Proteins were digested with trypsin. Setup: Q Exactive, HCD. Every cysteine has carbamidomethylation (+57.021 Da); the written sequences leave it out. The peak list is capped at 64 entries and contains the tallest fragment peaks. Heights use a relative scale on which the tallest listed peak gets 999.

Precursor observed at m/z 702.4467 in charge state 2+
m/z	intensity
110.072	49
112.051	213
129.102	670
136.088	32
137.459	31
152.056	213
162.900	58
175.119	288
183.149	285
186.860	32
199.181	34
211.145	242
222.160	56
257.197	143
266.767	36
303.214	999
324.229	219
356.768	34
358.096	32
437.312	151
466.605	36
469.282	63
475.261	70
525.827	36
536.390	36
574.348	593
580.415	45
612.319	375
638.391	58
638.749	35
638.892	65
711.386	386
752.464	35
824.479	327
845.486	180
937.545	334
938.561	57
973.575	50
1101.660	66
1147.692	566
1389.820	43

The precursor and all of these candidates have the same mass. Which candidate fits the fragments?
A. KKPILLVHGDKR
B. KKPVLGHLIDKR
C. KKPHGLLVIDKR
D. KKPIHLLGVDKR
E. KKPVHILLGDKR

A. In terms of matched b and y ions, the counts are 15 for A, 8 for B, 8 for C, 10 for D and 9 for E.

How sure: 0.99
Fragment matches:
y1: 175.119
y2: 303.214
y4: 475.261
y5: 612.319
y6: 711.386
y7: 824.479
y8: 937.545
y8^2: 469.282
y9^2: 525.827
y10: 1147.692
y10^2: 574.348
y11^2: 638.391
b2: 257.197
b5: 580.415
b10: 1101.660
int. PI-28: 183.149
int. PI: 211.145
int. PIL: 324.229
int. PILL: 437.312
immonium H: 110.072
y11^2 isotope: 638.892